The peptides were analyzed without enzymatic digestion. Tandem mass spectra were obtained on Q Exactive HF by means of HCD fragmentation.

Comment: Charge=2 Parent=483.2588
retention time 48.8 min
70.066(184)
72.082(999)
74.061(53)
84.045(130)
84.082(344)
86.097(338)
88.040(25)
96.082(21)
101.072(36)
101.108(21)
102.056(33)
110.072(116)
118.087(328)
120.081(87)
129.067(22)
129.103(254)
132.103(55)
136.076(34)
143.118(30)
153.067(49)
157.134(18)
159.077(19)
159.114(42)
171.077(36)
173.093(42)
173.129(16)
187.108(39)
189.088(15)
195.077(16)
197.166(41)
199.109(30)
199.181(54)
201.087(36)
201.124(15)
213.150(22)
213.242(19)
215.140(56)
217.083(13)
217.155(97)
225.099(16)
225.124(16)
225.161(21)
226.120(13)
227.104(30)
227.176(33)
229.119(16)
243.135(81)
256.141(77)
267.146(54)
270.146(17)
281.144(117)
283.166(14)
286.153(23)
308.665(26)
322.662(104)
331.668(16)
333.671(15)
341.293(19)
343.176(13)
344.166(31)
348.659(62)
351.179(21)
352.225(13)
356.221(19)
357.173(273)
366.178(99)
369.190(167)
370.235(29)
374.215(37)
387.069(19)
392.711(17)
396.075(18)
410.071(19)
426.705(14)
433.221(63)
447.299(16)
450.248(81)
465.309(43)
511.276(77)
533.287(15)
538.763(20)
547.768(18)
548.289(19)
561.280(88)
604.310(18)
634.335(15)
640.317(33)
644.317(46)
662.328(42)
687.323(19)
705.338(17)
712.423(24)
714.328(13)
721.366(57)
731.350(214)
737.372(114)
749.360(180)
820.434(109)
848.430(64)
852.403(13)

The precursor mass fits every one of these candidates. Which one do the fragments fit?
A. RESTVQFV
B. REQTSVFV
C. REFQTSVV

Answer: C (REFQTSVV). b and y ion matches: 4 for A, 4 for B and 10 for C.

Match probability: 99%
Ions assigned: 118.087 y_1 +V, 217.155 y_2 +V, 286.153 b_2 +RE, 433.221 b_3 +F, 561.280 b_4 +Q, 281.144 b_4^2, 662.328 b_5 +T, 331.668 b_5^2, 749.360 b_6 +S, 848.430 b_7 +V, 644.317 b_5-H2O, 322.662 b_5-H2O^2, 731.350 b_6-H2O, 366.178 b_6-H2O^2, 533.287 a_4, 634.335 a_5, 721.366 a_6, 820.434 a_7, 72.082 imm(V), 74.061 imm(T), 84.045 imm(E-H2O), 101.072 imm(Q), 102.056 imm(E), 120.081 imm(F)